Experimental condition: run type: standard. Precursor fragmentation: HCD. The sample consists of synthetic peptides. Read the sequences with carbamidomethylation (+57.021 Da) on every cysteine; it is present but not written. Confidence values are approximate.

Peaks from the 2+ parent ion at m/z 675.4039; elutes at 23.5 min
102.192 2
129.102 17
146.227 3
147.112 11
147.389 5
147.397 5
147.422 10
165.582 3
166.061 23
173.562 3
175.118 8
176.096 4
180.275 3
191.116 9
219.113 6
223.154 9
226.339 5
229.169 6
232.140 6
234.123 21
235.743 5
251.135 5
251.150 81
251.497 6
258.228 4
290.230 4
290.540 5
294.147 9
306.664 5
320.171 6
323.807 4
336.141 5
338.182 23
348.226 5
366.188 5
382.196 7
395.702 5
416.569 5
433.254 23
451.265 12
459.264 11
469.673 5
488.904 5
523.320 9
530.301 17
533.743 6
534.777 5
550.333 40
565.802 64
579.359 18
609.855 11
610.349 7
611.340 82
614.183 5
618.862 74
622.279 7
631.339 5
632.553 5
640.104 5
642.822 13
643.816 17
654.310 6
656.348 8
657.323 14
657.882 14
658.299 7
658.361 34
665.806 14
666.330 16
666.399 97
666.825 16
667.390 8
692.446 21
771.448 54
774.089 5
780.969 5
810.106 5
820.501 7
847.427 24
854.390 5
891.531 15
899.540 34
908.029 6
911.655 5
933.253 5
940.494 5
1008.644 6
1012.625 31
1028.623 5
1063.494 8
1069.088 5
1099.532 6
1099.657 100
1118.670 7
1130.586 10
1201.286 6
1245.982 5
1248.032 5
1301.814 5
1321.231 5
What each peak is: y1 at 175.118, y2 at 232.140, y5 at 459.264, y6 at 530.301, y7 at 658.361, y8 at 771.448, y9 at 899.540, y10 at 1012.625, y11 at 1099.657, y11++ at 550.333, y12++ at 618.862, b2 at 251.150, b3 at 338.182, b4 at 451.265, b5 at 579.359, b6 at 692.446, b7 at 820.501, b8 at 891.531, b11 at 1118.670, y12-H2O++ at 609.855, y12-NH3++ at 610.349, b3-H2O at 320.171, b4-H2O at 433.254, a2 at 223.154, prec-H2O++ at 666.399
Putative IDs:
#1 IHSLKLQAGAVGR, 99%
Modifications: none
Theoretical neutral mass: 1348.7939 Da
Precursor error: -0.5 ppm
Matched intensity: 52%
Bond coverage: 10 of 12